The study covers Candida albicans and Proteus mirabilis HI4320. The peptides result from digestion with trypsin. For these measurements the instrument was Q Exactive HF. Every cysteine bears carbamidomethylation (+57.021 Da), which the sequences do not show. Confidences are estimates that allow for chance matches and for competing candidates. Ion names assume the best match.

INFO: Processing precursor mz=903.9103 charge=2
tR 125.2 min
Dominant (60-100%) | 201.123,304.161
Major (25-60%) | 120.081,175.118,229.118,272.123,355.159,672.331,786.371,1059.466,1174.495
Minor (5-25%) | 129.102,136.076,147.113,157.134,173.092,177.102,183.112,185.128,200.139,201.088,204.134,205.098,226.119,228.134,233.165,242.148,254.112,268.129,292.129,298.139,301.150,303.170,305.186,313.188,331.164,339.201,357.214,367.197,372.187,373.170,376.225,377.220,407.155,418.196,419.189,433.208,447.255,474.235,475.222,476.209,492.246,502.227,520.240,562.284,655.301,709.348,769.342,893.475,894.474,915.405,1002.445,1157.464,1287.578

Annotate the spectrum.
120.081 immonium F
175.118 y1+
177.102 int. GF-CO
201.123 a2+
205.098 int. GF
229.118 b2+
272.123 int. VGD
292.129 int. SGF
298.139 b3-H2O+
304.161 y2+
355.159 b4-H2O+
373.170 b4+
419.189 y3+
433.208 int. GFID
476.209 y4+
492.246 a5+
502.227 b5-H2O+
520.240 b5+
655.301 y6-NH3+
672.331 y6+
769.342 y7-NH3+
786.371 y7+
1002.445 y9+
1059.466 y10+
1157.464 y11-NH3+
1174.495 y11+
1287.578 y12+

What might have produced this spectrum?
DLSGFIDGSENPVGDER
Assignment confidence: firm
Lower-ranked matches: none close

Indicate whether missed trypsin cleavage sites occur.
No, none.

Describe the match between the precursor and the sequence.
Compared with the calculated m/z (903.9107), the error amounts to -0.4 ppm.